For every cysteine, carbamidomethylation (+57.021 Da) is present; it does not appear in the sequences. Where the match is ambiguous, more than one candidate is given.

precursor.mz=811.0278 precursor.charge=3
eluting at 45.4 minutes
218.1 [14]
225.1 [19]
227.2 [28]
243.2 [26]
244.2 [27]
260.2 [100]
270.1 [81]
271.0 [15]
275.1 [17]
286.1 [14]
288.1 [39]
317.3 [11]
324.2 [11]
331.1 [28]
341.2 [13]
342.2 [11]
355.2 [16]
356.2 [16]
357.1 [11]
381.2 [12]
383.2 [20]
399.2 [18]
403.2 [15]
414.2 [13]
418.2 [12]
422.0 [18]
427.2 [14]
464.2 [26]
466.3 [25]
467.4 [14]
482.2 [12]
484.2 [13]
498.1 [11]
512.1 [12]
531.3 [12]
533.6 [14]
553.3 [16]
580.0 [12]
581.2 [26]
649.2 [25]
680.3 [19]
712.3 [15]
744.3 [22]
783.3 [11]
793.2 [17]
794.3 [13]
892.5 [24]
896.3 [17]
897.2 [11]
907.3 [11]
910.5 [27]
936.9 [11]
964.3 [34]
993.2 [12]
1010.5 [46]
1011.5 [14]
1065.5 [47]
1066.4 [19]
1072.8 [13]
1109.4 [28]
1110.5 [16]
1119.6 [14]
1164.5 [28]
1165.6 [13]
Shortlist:
1) TWDGVCNFTGEVTGYYDYKR: 99%
Mods: only the fixed ones | Error: +1.2 ppm | Matched intensity: 35% | Cleavages seen: 10 of 19 | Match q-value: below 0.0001 | Neutral mass: 2430.062 Da | Order taken from the database: T1-W2, G4-V5, C6-E11, Y18-R20
Peak assignments:
y3 466.3
y4 581.2
y5 744.3
y6 907.3
y7 964.3
y8 1065.5
y9 1164.5
y15 2+ 936.9
b2 288.1
b3 403.2
b2-H2O 270.1
a2 260.2
y8 isotope 1066.4

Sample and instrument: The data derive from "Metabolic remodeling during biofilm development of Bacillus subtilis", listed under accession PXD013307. The biological source of the sample is Bacillus subtilis subsp. subtilis NCIB 3610 = ATCC 6051 = DSM 10. Proteolysis was carried out with trypsin. For these spectra the fragmentation method was HCD. Expect fragment mass errors of up to 0.5 m/z.